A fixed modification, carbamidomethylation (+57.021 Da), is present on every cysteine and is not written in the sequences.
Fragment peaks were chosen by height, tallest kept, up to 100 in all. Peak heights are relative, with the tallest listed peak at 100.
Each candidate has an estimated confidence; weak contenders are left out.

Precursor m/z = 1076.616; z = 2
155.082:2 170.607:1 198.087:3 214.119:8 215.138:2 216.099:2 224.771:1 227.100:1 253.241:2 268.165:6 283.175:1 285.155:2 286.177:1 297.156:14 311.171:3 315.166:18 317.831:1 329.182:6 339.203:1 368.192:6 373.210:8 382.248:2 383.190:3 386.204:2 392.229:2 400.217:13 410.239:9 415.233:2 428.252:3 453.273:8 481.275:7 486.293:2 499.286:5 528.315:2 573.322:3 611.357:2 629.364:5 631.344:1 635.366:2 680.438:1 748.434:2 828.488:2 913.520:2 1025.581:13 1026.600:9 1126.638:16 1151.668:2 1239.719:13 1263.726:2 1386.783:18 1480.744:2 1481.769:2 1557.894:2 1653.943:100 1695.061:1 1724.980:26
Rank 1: VNTIAPGLFLTPLLESLPEK
Conf.: 99%
Chemical formula: C101H166N22O29
Monoisotopic mass: 2151.2191 Da
Share of listed intensity explained: 89%
Bond coverage: 11 of 19
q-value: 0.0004
Source protein: 3-hydroxyacyl-CoA dehydrogenase type-2 (NEMVEDRAFT_v1g163220, A7RVM2)
Organism: Nematostella vectensis
Measured neutral mass: 2151.217 Da
Order taken from the database: V1-N2, P6-L8, P12-E15, P18-K20
Interpreted peaks: int(PG) 155.08, int(NT-H2O) 198.09, b2 214.12, int(TI) 215.14, int(NT) 216.10, int(PGL) 268.17, int(TIA) 286.18, b3-H2O 297.16, int(NTI-H2O) 311.17, b3 315.17, int(NTI) 329.18, int(IAPG) 339.20, y3 373.21, int(NTIA) 400.22, b4-H2O 410.24, int(PGLF) 415.23, b4 428.25, int(PLLE) 453.27, b5-H2O 481.28, y4 486.29, b5 499.29, int(PGLFL) 528.32, y5 573.32, y11-H2O++ 611.36, int(PGLFLT) 629.36, b8-H2O 748.43, b9 913.52, y9 1025.58, b10 1026.60, y10 1126.64, y11 1239.72, y12 1386.78, y15 1653.94, y16 1724.98

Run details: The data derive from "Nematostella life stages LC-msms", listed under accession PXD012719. Derived from Nematostella vectensis. Cleaved with trypsin. Acquisition was done on Q Exactive. The peak lists were processed by MaxQuant, which moves fragments of known charge to their 1+ m/z.